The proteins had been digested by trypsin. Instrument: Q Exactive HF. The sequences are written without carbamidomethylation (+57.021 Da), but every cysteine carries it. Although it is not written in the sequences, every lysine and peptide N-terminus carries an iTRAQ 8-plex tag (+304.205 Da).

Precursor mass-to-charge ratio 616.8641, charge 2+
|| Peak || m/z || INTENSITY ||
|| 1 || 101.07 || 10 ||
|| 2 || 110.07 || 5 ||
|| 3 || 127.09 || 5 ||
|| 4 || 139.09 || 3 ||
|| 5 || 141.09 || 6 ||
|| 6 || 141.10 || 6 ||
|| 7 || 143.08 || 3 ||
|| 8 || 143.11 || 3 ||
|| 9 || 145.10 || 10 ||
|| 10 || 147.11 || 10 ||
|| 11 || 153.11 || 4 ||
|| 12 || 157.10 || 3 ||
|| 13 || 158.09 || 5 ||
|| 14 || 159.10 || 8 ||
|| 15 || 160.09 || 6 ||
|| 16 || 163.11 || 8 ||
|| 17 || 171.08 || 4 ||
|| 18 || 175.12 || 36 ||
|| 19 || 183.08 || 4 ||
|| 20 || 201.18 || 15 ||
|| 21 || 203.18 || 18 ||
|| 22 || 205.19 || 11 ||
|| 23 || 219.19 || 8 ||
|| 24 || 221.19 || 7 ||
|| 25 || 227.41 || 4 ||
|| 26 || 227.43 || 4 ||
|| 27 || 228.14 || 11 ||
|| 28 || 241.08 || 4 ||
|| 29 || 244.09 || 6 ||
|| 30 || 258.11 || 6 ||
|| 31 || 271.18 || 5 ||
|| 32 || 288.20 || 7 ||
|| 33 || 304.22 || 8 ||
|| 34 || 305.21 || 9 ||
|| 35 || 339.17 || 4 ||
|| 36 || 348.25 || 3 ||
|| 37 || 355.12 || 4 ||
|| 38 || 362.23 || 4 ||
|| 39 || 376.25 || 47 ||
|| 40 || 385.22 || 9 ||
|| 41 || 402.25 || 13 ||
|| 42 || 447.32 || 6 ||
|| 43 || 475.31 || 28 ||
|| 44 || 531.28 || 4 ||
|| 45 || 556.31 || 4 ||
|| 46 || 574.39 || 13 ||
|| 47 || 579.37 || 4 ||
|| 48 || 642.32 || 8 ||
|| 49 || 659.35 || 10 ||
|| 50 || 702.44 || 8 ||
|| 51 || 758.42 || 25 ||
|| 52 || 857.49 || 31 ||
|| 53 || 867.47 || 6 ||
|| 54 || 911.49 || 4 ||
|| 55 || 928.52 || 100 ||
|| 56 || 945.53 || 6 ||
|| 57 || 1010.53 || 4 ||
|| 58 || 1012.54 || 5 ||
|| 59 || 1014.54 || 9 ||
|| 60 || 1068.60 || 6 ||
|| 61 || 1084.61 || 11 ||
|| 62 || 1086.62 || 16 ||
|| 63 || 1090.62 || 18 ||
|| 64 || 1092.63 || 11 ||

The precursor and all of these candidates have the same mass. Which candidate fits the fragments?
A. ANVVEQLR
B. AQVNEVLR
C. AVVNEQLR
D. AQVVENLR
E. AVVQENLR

Chosen: E (AVVQENLR).

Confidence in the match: firm, 99%
Peak identities: imm Q = 101.07, y1-NH3 = 158.09, y1 = 175.12, int. VQ = 228.14, int. EN = 244.09, int. QE = 258.11, y2-NH3 = 271.18, y2 = 288.20, tag ion = 305.21, a1 = 348.25, b1 = 376.25, y3-NH3 = 385.22, y3 = 402.25, a2 = 447.32, b2 = 475.31, y4 = 531.28, b3 = 574.39, y5-NH3 = 642.32, y5 = 659.35, b4 = 702.44, y6 = 758.42, y7 = 857.49, b6-NH3 = 928.52, b6 = 945.53